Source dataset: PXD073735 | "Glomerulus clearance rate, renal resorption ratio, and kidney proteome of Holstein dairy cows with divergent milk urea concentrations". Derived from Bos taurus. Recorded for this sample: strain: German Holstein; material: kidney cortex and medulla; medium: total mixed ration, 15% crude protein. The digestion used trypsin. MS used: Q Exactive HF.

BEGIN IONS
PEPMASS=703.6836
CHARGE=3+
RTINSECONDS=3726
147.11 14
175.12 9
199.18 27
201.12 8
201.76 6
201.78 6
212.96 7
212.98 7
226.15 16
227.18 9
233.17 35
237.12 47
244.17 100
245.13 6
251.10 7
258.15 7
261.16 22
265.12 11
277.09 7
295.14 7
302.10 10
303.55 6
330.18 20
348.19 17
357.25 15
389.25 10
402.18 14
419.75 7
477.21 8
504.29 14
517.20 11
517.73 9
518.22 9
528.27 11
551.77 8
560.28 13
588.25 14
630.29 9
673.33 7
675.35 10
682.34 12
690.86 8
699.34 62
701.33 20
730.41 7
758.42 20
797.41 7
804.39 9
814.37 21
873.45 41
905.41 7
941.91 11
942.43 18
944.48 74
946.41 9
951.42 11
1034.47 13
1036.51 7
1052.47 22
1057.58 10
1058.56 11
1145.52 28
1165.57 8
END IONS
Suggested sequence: KFLDGNEM[+15.9949]TLADC[+71.0371]NLLPK
Match confidence: 99%
Modifications: oxidation on M8 and propionamide on C13; Calculated monoisotopic mass: 2108.0282 Da; Explained intensity: 42%; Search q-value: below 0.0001; Neutral mass: 2108.029 Da
Matched peaks:
147.11 → y1
226.15 → y2-H2O
244.17 → y2
357.25 → y3
389.25 → b3
402.18 → int C[+71.0371]NL
504.29 → b4
517.20 → int DC[+71.0371]NL
517.73 → b9-H2O++
518.22 → b9-NH3++
675.35 → b6
758.42 → y6
804.39 → b7
873.45 → y7
944.48 → y8
951.42 → b8
1034.47 → b9-H2O
1052.47 → b9
1057.58 → y9
1165.57 → b10